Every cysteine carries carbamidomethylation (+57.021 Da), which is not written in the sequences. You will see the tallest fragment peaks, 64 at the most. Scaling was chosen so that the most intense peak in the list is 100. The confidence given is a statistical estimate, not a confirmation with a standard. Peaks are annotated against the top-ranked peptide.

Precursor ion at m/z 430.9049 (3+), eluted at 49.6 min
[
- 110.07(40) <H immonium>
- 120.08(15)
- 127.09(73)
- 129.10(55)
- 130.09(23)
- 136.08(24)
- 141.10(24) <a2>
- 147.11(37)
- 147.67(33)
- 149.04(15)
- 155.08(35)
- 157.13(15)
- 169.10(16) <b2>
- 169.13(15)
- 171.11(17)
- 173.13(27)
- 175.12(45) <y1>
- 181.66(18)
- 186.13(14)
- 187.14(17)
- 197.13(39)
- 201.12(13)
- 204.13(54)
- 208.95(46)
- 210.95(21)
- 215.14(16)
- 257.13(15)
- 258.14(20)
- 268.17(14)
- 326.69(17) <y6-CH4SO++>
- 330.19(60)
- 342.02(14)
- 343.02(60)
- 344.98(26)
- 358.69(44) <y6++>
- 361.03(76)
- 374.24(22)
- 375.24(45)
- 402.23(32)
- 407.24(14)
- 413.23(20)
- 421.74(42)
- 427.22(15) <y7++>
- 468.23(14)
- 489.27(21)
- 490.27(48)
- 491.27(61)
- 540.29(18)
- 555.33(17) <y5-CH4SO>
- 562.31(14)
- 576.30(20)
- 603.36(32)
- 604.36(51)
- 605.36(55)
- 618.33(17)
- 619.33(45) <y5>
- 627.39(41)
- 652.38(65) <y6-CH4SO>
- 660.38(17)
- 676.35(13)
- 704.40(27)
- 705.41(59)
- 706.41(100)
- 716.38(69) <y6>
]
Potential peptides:
1) APAVVHPPSM(+15.99)LR	highly likely
Calculated monoisotopic mass: 1289.6914 Da | Matched intensity: 19% | Backbone bonds with an ion: 5 of 11 | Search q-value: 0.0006 | Protein: Uncharacterized protein Rv1480 (Rv1480, P9WLX5) | Residues: 6-17 | Observed mass: 1289.693 Da

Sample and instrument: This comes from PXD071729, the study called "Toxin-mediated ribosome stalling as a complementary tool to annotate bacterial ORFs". This one is from Mycobacterium tuberculosis H37Rv. The enzyme used for digestion was trypsin. The experiment used Orbitrap Eclipse as its mass spectrometer.